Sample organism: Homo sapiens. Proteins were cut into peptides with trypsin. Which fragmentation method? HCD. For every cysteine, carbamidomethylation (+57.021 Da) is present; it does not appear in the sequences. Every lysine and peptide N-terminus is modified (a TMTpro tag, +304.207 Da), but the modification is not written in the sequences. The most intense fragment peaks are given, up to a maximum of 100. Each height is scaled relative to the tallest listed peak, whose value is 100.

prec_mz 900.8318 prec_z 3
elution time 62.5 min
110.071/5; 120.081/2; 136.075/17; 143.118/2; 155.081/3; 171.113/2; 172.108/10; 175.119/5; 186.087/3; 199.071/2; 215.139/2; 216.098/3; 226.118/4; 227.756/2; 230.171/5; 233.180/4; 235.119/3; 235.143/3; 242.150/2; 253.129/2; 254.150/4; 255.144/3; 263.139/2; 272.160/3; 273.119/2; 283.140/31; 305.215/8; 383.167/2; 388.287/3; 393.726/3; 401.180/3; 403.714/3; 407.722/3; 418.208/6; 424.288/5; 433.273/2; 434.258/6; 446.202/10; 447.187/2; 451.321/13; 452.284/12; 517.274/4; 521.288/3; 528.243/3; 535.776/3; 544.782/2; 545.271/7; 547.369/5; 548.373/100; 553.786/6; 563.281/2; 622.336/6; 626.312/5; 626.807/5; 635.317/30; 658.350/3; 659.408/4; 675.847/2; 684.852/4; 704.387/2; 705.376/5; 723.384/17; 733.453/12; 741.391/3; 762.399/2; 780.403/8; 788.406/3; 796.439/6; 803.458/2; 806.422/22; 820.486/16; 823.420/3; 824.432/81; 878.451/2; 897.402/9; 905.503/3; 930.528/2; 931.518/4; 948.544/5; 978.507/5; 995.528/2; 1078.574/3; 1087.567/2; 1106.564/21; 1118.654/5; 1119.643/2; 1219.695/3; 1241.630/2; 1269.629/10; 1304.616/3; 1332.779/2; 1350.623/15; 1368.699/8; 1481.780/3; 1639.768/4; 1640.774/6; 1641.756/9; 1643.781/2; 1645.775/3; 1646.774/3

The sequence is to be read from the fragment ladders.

In neutral form, the 3+ precursor at m/z 900.8318 has a mass of 2699.474 Da.

y ions, from the C-terminus, starting at water plus a proton (19.018):
y1 451.321: +432.303 = K(+304.21)
y2 548.373: +97.052 = P
y4 733.453: +185.080 = a gap, perhaps A + N, or G + Q
y5 820.486: +87.033 = S
y6 948.544: +128.058 = Q
y8 1118.654: +170.110 = a gap, perhaps A + V, or G + L/I
y9 1219.695: +101.041 = T
y10 1332.779: +113.084 = L/I
Spacing between the final y ion and MH+: 1367.70 = a stretch that the mass alone does not identify

b ladder, read from the N-terminal end, beginning with a proton (1.007):
b1 434.258: +433.251 = E with the terminal +304.21
b2 521.288: +87.030 = S
b3 622.336: +101.048 = T
b4 723.384: +101.048 = T
b5 824.432: +101.048 = T
b7 978.507: +154.075 = a gap, perhaps G + P
b8 1106.564: +128.057 = Q
b9 1269.629: +163.065 = Y
b10 1368.699: +99.070 = V
b11 1481.780: +113.081 = L/I

These steps get as far as ESTTT[154.075]QYVLT[170.110]QS[185.080]PK, leaving the gaps open. L is written for L/I.

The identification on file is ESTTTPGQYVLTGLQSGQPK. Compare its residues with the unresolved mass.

- PG: calculated 154.074, observed 154.075
- GL: calculated 170.106, observed 170.110
- GQ: calculated 185.080, observed 185.080
Total: 2699.463 Da calculated, 2699.474 Da from the precursor.

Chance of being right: 99%
Annotated peaks:
immonium Y	136.075
internal GL-CO	143.118
internal PG	155.081
internal GL	171.113
internal GQ	186.087
internal LT	215.139
internal QS	216.098
internal QP	226.118
internal YV-CO	235.143
internal LQ	242.150
internal LTG-H2O	254.150
internal YV	263.139
internal LTG	272.160
internal QSG	273.119
internal PGQ	283.140
intact tag	305.215
internal QSGQ	401.180
b1	434.258
internal PGQY	446.202
y1	451.321
b2	521.288
internal PGQYV	545.271
y2	548.373
b3	622.336
y3-NH3	659.408
b4-H2O	705.376
b4	723.384
y4	733.453
a5	796.439
y5-NH3	803.458
b5-H2O	806.422
y5	820.486
b5	824.432
y6-H2O	930.528
y6-NH3	931.518
y6	948.544
b7	978.507
a8	1078.574
b8	1106.564
y8	1118.654
y9	1219.695
a9	1241.630
b9	1269.629
y10	1332.779
b10	1368.699
b11	1481.780